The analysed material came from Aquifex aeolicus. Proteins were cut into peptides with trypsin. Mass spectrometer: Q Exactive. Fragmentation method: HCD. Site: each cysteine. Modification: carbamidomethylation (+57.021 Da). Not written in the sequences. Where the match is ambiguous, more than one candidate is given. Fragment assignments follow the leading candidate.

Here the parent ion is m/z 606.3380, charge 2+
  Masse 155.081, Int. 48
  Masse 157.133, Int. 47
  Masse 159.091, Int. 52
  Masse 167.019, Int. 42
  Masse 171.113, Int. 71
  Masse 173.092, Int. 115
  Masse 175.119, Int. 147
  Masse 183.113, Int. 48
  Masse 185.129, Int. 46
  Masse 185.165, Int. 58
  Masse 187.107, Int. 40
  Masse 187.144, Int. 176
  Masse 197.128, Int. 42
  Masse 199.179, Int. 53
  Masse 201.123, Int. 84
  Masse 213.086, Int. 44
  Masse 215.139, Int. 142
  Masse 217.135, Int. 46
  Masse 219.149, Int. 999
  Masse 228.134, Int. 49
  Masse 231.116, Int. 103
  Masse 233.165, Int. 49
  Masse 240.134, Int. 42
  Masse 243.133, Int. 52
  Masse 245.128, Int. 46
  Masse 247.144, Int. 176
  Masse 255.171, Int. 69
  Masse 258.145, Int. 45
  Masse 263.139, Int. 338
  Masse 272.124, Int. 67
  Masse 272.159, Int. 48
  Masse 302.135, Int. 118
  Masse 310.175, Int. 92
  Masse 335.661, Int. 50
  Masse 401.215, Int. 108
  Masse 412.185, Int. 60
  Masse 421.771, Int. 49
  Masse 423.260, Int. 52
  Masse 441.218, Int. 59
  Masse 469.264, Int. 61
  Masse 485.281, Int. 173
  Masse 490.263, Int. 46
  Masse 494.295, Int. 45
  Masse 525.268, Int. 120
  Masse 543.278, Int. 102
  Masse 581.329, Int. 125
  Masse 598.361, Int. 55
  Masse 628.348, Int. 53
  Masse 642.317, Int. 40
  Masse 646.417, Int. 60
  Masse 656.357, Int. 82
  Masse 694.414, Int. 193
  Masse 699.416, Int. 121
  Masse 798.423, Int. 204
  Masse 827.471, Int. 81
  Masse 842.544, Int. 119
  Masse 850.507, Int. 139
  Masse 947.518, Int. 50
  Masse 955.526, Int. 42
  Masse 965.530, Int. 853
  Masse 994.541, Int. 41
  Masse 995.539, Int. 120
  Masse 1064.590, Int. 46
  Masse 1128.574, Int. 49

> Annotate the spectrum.
310.175 y2; 423.260 y3; 494.295 y4; 581.329 y5; 694.414 y6; 850.507 y8; 965.530 y9; 1064.590 y10; 247.144 b2; 947.518 y9-H2O; 219.149 a2; 272.124 VN[+0.9840]G internal; 272.159 LSA internal

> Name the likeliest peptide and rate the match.
1. FVN[+0.9840]GVLSAIYK, 0.99

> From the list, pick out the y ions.
y2, y3, y4, y5, y6, y8, y9 and y10.

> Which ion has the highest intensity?
The peak at m/z 219.149 is the ion a2, which here means the first 2 residues (FV), charge 1+, minus CO.

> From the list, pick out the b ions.
b2.

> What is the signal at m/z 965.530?
Ion y9 is the peak at m/z 965.530: the last 9 residues (NGVLSAIYK), charge 1+.